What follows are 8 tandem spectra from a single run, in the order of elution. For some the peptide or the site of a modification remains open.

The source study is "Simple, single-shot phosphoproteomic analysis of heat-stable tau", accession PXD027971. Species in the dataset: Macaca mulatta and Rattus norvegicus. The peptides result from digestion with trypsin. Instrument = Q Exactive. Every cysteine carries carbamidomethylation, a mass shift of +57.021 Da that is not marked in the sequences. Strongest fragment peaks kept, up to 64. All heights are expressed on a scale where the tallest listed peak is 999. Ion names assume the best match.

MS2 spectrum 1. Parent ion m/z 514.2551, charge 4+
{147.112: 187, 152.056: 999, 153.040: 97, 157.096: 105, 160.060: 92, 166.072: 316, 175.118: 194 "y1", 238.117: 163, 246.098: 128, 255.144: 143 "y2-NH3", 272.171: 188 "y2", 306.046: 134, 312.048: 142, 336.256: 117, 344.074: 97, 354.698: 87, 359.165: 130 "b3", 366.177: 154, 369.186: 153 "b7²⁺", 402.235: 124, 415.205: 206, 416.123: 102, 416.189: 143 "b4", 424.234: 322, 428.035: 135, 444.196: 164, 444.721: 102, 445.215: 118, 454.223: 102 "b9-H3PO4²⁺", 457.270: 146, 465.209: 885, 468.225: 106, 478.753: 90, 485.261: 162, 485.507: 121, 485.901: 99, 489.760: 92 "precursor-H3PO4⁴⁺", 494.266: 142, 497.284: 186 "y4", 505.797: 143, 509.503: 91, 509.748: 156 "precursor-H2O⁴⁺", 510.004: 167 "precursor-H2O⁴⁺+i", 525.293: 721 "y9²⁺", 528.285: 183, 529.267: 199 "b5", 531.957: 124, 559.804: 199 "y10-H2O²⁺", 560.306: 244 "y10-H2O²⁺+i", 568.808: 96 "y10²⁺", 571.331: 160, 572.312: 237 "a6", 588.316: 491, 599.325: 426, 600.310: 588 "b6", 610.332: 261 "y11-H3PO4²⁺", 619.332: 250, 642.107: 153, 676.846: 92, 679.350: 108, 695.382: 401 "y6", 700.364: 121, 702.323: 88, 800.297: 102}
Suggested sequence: RSN[+0.9840]GLAHT[+79.9663]SPTRPTPQPR
Chance of being right: 0.85
Other contenders: another sequence or form (confidence 0.15)
Modifications: deamidation on N3 and phosphorylation on T8 | Elemental formula: C82H137N30O30P | Matched intensity: 35% | Cleavages seen: 11 of 17 | Organism: Rattus norvegicus | Stretches of unproven order: R1-N3, P10-R12, P13-T14, P15-Q16

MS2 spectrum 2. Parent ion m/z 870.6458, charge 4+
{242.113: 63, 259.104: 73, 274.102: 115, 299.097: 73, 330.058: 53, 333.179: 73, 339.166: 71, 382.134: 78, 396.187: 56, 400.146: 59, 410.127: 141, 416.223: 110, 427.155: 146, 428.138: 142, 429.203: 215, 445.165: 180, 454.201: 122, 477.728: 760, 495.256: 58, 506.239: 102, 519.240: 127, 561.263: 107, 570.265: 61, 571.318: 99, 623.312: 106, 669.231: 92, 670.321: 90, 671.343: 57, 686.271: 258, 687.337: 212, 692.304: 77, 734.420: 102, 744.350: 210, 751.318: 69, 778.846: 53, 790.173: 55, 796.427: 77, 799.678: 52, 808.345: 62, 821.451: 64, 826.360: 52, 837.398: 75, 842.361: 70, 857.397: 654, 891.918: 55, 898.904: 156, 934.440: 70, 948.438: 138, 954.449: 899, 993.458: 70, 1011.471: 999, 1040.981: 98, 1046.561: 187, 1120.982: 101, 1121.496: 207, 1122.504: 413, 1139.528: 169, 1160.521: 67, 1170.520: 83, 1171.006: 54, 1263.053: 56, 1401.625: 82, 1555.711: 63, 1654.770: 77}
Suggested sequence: unidentified

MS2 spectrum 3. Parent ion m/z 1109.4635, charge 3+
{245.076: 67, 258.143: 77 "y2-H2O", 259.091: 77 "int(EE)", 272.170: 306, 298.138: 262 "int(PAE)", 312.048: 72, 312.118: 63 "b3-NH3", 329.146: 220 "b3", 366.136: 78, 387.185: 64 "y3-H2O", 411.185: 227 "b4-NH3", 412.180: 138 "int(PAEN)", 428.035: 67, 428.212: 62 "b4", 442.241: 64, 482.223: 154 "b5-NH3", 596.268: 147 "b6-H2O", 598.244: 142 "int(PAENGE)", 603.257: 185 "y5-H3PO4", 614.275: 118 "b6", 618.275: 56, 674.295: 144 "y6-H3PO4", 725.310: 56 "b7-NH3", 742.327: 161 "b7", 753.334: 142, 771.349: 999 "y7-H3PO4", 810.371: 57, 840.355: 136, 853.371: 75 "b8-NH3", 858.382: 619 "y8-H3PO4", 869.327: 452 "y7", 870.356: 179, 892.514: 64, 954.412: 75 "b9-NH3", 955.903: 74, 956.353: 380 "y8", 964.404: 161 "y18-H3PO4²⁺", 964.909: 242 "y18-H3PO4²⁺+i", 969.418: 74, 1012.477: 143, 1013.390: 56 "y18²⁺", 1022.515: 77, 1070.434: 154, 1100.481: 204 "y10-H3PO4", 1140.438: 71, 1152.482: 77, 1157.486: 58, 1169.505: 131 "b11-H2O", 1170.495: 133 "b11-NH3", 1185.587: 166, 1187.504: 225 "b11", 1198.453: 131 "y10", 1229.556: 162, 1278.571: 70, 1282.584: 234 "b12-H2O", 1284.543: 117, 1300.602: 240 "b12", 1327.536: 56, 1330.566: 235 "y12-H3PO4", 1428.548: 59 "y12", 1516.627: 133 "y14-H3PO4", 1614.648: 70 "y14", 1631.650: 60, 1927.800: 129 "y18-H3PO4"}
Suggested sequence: QAEVADQQTTDLPAENGETENQSPAS[+79.9663]EEEK as its M+1 isotope
Chance of being right: 0.75
Other contenders: QAEVADQQTTDLPAEN[+0.9840]GETENQSPAS[+79.9663]EEEK (confidence 0.10)
Organism: Rattus norvegicus

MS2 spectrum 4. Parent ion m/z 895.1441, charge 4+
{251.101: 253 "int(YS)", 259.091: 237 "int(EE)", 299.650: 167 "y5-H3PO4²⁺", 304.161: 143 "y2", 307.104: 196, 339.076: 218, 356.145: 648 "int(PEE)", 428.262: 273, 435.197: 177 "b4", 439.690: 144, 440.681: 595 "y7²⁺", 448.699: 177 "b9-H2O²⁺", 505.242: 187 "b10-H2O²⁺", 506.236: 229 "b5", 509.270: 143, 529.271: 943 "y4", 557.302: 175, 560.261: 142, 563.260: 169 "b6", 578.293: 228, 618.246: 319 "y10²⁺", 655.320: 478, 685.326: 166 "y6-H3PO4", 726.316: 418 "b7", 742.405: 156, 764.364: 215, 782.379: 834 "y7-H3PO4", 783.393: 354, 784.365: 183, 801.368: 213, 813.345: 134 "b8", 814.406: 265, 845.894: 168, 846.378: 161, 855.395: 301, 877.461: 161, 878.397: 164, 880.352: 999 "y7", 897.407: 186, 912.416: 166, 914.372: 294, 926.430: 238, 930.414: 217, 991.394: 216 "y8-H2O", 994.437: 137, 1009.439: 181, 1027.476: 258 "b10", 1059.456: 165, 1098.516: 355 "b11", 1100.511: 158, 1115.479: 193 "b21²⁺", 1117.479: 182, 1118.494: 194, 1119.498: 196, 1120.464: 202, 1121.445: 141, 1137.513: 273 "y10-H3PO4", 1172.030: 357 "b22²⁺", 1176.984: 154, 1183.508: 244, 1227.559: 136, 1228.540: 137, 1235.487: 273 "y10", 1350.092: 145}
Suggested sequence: PAHEAGYSTLAQSYTSDHPSELPEEPSS[+79.9663]PQER
Chance of being right: 0.80
Other contenders: PAHEAGYSTLAQSYTSDHPSELPEEPS[+79.9663]SPQER (confidence 0.10)
Organism: Rattus norvegicus

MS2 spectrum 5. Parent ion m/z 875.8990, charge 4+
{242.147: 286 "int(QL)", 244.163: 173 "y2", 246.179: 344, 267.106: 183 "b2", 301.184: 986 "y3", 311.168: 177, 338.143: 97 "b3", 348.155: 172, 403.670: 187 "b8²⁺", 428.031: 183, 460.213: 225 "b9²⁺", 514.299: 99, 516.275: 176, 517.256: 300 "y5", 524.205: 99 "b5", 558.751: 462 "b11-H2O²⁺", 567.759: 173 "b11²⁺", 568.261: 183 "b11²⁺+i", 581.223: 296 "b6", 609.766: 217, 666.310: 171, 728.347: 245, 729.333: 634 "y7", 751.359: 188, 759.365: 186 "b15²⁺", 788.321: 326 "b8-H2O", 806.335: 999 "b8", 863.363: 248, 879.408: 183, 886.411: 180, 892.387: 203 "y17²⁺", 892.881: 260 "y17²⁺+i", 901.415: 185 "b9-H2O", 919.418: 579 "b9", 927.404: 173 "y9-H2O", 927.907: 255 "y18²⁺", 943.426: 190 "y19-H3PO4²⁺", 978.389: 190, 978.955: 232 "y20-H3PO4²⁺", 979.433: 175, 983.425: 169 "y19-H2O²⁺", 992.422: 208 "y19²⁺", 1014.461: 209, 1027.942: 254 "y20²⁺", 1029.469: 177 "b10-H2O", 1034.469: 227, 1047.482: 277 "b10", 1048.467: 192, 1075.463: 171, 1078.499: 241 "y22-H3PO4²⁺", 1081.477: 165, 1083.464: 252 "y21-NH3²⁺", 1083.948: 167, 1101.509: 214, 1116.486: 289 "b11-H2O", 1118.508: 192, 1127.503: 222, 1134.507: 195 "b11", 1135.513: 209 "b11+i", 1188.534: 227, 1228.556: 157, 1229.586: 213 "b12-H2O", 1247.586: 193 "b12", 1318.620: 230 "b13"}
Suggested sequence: EHAADGPQLQSLAQAEASAS[+79.9663]GNLTKESPDTN[+0.9840]GPK
Chance of being right: 0.90
Other contenders: none close
Modifications: phosphorylation on S20 and deamidation on N31 | Elemental formula: C141H227N42O60P | Matched intensity: 68% | Cleavages seen: 18 of 33 | Organism: Rattus norvegicus | Stretches of unproven order: E1-H2, A4-D5, P7-Q8, S18-S27, P28-D29, T30-N31, P33-K34

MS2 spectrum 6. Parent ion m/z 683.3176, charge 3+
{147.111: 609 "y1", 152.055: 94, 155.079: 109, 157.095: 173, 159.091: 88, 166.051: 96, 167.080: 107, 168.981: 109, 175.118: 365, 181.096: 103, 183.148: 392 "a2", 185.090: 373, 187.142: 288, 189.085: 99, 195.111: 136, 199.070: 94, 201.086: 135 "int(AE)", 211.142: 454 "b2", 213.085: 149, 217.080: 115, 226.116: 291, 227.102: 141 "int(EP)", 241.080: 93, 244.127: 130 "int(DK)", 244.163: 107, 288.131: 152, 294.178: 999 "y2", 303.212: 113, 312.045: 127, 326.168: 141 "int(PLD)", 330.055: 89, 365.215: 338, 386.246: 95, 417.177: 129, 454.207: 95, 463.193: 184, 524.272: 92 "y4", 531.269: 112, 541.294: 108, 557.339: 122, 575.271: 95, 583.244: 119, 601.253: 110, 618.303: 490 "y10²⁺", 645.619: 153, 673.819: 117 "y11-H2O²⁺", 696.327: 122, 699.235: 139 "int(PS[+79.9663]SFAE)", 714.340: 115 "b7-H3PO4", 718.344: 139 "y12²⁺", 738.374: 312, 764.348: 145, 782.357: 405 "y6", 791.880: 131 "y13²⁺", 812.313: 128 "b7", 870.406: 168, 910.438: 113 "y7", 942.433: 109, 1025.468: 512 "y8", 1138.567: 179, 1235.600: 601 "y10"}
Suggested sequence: LPS[+79.9663]SFAEPLDKEETEFK as its M+1 isotope
Chance of being right: 0.55
Other contenders: LPSS[+79.9663]FAEPLDKEETEFK as its M+1 isotope (confidence 0.45)
Organism: Rattus norvegicus

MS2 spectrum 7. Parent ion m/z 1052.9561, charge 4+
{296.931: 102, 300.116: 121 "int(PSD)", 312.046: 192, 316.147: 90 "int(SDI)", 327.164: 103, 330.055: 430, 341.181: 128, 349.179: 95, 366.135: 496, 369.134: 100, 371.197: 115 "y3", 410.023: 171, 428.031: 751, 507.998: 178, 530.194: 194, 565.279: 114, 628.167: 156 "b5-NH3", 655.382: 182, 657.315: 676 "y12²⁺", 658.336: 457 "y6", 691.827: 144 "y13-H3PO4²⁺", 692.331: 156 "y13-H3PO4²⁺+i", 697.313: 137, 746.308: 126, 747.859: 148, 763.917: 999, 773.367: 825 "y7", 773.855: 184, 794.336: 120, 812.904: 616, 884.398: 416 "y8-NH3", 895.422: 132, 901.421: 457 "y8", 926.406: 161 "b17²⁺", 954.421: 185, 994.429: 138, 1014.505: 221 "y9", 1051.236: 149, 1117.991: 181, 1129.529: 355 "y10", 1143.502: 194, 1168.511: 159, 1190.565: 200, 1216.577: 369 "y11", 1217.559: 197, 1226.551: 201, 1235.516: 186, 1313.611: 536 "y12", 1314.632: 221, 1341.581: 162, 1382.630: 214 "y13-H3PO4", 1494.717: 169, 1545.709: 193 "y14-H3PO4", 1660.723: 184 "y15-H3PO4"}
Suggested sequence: QS[+79.9663]PDHPTVGAGMLHITENGPTEVDYS[+79.9663]PSDIQDSSLSHK as its M+2 isotope
Chance of being right: 0.75
Other contenders: another sequence or form (confidence 0.25)

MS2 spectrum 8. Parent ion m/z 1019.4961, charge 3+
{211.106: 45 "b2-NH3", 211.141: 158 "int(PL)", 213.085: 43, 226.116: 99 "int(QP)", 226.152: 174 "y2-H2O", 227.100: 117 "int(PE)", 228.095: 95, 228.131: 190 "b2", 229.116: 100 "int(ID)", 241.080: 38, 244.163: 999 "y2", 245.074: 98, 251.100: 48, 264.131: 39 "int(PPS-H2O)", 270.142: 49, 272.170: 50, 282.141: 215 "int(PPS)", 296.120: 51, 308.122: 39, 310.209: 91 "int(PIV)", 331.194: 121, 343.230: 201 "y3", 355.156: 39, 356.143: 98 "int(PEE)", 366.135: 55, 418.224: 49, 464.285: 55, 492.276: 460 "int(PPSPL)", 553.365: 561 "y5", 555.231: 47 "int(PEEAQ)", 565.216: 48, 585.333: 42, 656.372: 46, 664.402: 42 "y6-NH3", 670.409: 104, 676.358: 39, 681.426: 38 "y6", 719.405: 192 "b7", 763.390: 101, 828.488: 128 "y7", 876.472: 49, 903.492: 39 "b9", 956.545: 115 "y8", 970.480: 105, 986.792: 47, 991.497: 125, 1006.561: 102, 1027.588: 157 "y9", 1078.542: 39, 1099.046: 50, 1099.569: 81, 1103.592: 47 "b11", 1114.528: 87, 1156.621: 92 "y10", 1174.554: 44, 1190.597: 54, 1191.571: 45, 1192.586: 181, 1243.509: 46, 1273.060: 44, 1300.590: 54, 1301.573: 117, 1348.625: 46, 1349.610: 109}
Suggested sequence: VQPPSPLPSSIDSNSS[+79.9663]PEEAQFQPIVPK as its M+1 isotope
Chance of being right: 0.65
Other contenders: VQPPSPLPSSIDSNS[+79.9663]SPEEAQFQPIVPK as its M+1 isotope (confidence 0.15); VQPPSPLPSSIDS[+79.9663]NSSPEEAQFQPIVPK as its M+1 isotope (confidence 0.05); another sequence or form (confidence 0.15)